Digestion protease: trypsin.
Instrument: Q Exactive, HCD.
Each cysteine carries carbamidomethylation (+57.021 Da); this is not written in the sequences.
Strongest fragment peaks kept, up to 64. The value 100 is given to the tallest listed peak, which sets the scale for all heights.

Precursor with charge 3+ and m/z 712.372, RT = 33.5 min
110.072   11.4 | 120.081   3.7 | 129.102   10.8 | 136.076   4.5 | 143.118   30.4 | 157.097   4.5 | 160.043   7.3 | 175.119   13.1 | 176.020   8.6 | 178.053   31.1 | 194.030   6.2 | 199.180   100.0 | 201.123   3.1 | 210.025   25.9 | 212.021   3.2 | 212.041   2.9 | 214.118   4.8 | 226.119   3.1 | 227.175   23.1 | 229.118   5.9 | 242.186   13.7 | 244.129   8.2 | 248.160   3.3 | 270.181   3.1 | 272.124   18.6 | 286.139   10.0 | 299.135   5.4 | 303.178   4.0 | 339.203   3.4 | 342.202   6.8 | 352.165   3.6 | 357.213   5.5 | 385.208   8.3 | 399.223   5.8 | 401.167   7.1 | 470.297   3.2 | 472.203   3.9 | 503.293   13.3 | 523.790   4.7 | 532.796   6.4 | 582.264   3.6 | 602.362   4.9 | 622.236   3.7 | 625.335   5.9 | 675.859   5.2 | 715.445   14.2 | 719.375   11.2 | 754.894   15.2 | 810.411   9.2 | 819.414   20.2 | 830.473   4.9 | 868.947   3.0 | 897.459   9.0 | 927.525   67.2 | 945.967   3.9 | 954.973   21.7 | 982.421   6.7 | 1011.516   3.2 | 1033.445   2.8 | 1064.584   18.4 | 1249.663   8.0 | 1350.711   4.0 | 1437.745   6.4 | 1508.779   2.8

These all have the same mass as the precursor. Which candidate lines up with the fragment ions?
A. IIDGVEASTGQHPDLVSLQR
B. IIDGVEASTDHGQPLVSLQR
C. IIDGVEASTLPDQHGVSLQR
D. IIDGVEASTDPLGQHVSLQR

A - IIDGVEASTGQHPDLVSLQR. Matched fragment ions of the b and y series: 25 for A, 21 for B, 20 for C and 20 for D.

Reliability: almost certain, 99%
Peak annotations:
a2	199.180
y8	927.525
b2	227.175
y18²⁺	954.973
y15²⁺	819.414
int DGV	272.124
y9	1064.584
y14²⁺	754.894
y6	715.445
y4	503.293
y1	175.119
imm(H)	110.072
y13²⁺	719.375
int GV-CO	129.102
int IDG	286.139
y15-H2O²⁺	810.411
y17²⁺	897.459
int IDGV	385.208
y11	1249.663
int DGVE	401.167
b3	342.202
y13	1437.745
y9²⁺	532.796
y11²⁺	625.335
int ID	229.118
b4	399.223
y12²⁺	675.859
y7	830.473
y5	602.362
y9-H2O²⁺	523.790
int GV	157.097
y2	303.178
y12	1350.711
y18-H2O²⁺	945.967
y19²⁺	1011.516
int SL	201.123
y16²⁺	868.947
y14	1508.779